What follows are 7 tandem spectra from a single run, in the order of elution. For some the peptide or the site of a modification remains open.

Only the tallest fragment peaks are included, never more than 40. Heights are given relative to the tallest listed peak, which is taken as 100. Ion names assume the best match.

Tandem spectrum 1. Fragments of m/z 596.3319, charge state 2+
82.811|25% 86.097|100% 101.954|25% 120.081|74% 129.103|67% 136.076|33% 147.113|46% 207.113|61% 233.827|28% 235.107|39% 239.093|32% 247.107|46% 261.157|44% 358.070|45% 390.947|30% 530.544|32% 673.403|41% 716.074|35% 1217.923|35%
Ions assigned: no ion series assigned
ID: unidentified

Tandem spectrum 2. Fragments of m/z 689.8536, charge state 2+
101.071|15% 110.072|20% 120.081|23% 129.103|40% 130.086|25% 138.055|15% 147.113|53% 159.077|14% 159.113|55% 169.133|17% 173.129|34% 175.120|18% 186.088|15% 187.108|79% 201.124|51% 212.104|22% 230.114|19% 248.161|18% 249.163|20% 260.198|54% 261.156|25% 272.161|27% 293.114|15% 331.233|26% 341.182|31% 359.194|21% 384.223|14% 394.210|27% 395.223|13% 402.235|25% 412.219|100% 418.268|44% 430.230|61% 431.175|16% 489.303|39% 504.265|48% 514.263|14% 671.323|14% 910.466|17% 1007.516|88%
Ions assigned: {"immonium Q": 101.071, "immonium H": 110.072, "y1-H2O": 129.103, "y1-NH3": 130.086, "y1": 147.113, "a2": 159.113, "b2": 187.108, "y2": 248.161, "y3-H2O": 359.194, "y9++": 504.265, "y4": 514.263, "y8": 910.466, "y9": 1007.516}
ID: SVGQPPEGLHETK
P(correct): 95%
Error: +2.8 ppm | Intensity explained: 39%

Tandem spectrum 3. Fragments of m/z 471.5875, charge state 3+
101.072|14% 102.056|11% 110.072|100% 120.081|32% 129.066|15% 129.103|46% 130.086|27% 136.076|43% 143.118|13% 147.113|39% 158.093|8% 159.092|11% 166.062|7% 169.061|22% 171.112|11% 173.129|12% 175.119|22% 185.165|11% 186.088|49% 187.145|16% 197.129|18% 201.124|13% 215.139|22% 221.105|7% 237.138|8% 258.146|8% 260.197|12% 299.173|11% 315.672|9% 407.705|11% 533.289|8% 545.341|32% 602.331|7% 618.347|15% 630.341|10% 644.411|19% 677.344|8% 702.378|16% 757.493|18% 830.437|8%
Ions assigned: no ion series assigned
ID: unidentified

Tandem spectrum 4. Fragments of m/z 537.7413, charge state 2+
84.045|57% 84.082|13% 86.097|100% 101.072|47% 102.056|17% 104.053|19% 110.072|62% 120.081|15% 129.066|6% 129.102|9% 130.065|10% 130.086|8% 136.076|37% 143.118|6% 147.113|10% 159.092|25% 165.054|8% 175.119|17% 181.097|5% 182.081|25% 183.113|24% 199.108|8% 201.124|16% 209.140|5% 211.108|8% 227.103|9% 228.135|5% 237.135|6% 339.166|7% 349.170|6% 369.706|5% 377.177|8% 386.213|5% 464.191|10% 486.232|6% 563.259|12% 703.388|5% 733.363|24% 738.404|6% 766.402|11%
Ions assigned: no ion series assigned
ID: unassigned
A peptide near this m/z would explain some peaks: TQRPPWIGLWSDR, charge 3, m/z 537.95; its peaks: y1 175.119, y3 377.177, b3 386.213, y4 563.259, y6 733.363, b6 766.402

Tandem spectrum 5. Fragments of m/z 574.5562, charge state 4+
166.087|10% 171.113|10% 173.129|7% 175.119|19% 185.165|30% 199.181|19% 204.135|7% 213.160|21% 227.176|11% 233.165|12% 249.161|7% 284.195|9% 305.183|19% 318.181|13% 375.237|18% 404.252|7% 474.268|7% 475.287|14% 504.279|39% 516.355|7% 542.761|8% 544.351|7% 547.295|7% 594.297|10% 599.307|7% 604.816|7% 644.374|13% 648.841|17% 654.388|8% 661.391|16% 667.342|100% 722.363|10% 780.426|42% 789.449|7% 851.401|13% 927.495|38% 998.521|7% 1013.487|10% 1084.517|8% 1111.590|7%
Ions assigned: no ion series assigned
ID: unassigned
A peptide near this m/z would explain some peaks: VLAQGIHFSASNAAFLYETVR, charge 4, m/z 574.31; its peaks: y1 175.119, b2 213.160, b3 284.195, y3 375.237, y4 504.279, y5 667.342, y6 780.426, y7 927.495, b11 1111.590

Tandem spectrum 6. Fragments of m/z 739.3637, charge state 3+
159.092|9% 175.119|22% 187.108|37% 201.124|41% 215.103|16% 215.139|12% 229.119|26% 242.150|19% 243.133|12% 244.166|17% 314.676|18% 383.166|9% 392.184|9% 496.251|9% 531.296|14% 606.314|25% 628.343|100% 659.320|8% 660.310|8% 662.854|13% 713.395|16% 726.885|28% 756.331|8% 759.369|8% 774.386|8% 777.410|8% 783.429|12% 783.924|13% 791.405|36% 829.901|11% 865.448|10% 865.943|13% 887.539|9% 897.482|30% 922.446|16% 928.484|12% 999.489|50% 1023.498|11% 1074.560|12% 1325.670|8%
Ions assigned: no ion series assigned
ID: not identified

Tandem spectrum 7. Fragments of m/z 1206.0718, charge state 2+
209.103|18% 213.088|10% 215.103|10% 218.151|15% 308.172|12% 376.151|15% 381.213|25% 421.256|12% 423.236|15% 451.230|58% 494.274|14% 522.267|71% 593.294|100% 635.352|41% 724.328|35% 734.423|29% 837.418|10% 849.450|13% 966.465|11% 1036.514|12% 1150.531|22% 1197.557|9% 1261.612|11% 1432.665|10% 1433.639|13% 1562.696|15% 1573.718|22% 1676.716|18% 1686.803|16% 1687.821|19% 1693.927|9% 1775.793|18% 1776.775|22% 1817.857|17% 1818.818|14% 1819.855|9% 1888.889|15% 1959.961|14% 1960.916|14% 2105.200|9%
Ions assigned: no ion series assigned
ID: not identified

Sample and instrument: The sample was digested using trypsin. Fragment ions were generated by HCD.